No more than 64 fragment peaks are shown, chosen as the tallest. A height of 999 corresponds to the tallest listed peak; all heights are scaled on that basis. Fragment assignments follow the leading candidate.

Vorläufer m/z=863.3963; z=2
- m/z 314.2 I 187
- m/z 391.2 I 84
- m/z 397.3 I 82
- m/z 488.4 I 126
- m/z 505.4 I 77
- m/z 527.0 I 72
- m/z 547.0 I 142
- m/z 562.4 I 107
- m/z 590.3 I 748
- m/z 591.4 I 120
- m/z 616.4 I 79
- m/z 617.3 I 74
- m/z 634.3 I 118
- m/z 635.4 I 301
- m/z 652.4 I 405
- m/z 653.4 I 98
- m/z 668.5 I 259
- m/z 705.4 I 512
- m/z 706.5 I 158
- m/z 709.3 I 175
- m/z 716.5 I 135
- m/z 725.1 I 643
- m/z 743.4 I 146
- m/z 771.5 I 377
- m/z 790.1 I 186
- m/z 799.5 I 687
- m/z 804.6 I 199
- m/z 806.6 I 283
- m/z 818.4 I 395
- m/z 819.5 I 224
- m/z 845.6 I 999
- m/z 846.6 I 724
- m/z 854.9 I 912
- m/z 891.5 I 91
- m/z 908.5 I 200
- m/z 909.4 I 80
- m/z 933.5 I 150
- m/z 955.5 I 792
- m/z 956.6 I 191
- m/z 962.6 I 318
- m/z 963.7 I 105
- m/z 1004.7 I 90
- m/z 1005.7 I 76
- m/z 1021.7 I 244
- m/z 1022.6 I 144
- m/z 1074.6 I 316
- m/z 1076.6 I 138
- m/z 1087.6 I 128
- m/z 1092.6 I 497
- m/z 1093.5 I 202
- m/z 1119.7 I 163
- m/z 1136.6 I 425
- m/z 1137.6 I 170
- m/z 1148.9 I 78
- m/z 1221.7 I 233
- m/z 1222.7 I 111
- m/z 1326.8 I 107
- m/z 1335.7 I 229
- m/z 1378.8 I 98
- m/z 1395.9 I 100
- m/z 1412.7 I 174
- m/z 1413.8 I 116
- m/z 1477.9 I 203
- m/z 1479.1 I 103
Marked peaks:
314.2 → y2
590.3 → y4
705.4 → y5
818.4 → y6
955.5 → y7
1092.6 → y8
547.0 → y8 2+
1221.7 → y9
1335.7 → y10
668.5 → y10 2+
725.1 → y11 2+
806.6 → y12 2+
391.2 → b3
505.4 → b4
634.3 → b5
908.5 → b7
1021.7 → b8
1136.6 → b9
1412.7 → b11
488.4 → b4-NH3
616.4 → b5-H2O
891.5 → b7-NH3
771.5 → b6 or b12 2+
591.4 → y4 isotope
706.5 → y5 isotope
819.5 → y6 isotope
909.4 → b7 isotope
956.6 → y7 isotope
1022.6 → b8 isotope
1093.5 → y8 isotope
1137.6 → b9 isotope
1222.7 → y9 isotope
1413.8 → b11 isotope
ID: NYLNEHHIDFEER[Label:13C(6)15N(4)] 99%
Chemical formula: C69[13C]6H106N18[15N]4O25; Calculated monoisotopic mass: 1724.7782 Da; Mass error: -0.1 ppm; Explained intensity: 53%; Bond coverage: 10 of 12; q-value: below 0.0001; Protein: Redoxin faimily protein NrdH (nrdH, A0A0H3KC34); Location: 20-32; Species: Staphylococcus aureus; Measured neutral mass: 1724.778 Da; Stretches of unproven order: F10-E11, E12-R13

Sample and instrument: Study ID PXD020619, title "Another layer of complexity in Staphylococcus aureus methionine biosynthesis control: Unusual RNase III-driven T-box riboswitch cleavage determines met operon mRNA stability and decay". This sample is of Staphylococcus aureus subsp. aureus str. Newman origin. Experimental condition: strain: Newman; material: cells; medium: chemically defined medium without methionine; treatment: methionine addition after methionine deprivation; dose: 10 mM methionine. Digestion protease: trypsin. Fragment tolerance: 0.5 m/z.